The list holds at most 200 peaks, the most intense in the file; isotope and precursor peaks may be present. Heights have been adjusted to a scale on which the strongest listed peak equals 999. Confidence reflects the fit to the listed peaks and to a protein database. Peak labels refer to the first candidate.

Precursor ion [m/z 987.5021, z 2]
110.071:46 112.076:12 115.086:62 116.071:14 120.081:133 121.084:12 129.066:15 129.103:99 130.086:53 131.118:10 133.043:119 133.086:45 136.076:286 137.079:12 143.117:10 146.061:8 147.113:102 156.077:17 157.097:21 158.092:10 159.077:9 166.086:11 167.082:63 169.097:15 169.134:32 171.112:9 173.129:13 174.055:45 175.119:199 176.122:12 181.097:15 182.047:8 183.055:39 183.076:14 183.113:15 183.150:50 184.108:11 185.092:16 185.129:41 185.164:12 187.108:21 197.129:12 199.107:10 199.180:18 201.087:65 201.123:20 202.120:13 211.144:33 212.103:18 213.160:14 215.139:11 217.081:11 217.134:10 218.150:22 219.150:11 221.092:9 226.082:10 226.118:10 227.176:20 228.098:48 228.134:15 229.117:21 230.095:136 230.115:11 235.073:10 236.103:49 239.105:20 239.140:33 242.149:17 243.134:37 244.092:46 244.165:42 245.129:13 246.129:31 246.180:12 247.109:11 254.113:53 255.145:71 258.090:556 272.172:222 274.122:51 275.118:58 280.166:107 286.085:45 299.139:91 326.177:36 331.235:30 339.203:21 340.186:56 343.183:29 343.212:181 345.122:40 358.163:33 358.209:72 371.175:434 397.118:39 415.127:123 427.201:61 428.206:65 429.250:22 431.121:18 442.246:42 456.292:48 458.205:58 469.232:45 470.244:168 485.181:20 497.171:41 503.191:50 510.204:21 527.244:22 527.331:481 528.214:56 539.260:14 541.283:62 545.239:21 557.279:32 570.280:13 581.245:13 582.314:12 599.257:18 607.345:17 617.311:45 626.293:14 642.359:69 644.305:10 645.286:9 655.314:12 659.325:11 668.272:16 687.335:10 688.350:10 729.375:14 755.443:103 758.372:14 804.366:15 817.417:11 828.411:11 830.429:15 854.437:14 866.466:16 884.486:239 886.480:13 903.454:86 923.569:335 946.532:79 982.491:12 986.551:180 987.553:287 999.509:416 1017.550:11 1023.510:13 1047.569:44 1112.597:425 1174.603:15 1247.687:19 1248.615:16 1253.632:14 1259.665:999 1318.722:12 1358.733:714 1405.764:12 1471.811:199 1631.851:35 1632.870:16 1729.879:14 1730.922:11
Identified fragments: 175.12 = y1 +R, 272.17 = y2 +P, 343.21 = y3 +A, 456.29 = y4 +L, 527.33 = y5 +A, 642.36 = y6 +D, 755.44 = y7 +L, 884.49 = y8 +E, 999.51 = y9 +D, 1112.60 = y10 +L, 1259.67 = y11 +F, 1358.73 = y12 +V, 1471.81 = y13 +I, 1631.85 = y14 +C[Carbamidomethyl], 159.08 = b2 +AS, 503.19 = b5 +SPC[Carbamidomethyl], 158.09 = y1-17, 255.15 = y2-17, 866.47 = y8-18, 982.49 = y9-17, 228.10 = b3-18, 485.18 = b5-18, 157.10 = internal-SP-28, 167.08 = internal-SP-18, 169.10 = internal-AP, 185.09 = internal-SP, 185.13 = internal-AL, 185.16 = internal-IV-28, 201.12 = internal-LD-28, 213.16 = internal-IV, 215.14 = internal-EL-28, 229.12 = internal-LD, 230.10 = internal-PC[Carbamidomethyl]-28, 243.13 = internal-EL, 246.13 = internal-C[Carbamidomethyl]I-28, 258.09 = internal-PC[Carbamidomethyl], 274.12 = internal-C[Carbamidomethyl]I, 345.12 = internal-SPC[Carbamidomethyl], 358.16 = internal-LDE, 371.18 = internal-PC[Carbamidomethyl]I, 458.21 = internal-SPC[Carbamidomethyl]I, 470.24 = internal-PC[Carbamidomethyl]IV, 617.31 = internal-PC[Carbamidomethyl]IVF, 120.08 = imm(F), 133.04 = imm(C(cam)), 121.08 = imm(F) isotope, 176.12 = y1 isotope
Ranked matches:
- ASSPC[Carbamidomethyl]IVFLDELDALAPR - 0.99
Modified residues: carbamidomethylation on C5; Formula: C87H140N22O28S; Calculated monoisotopic mass: 1972.9928 Da; Bond coverage: 15 of 17; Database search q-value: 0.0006

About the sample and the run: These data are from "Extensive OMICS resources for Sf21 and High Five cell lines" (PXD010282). Organisms in this study: Spodoptera frugiperda and Trichoplusia ni. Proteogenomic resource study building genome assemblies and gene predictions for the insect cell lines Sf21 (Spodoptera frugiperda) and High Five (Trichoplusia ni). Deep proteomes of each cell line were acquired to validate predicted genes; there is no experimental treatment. The sample: strain: Sf21; material: cells; extract: tryptic peptides, high pH reversed-phase prefractionated; method: MaxQuant Andromeda peak list, HCD FTMS. Digestion protease: trypsin. Peaks come from MaxQuant's processed lists, in which most multiply charged fragments are given as 1+.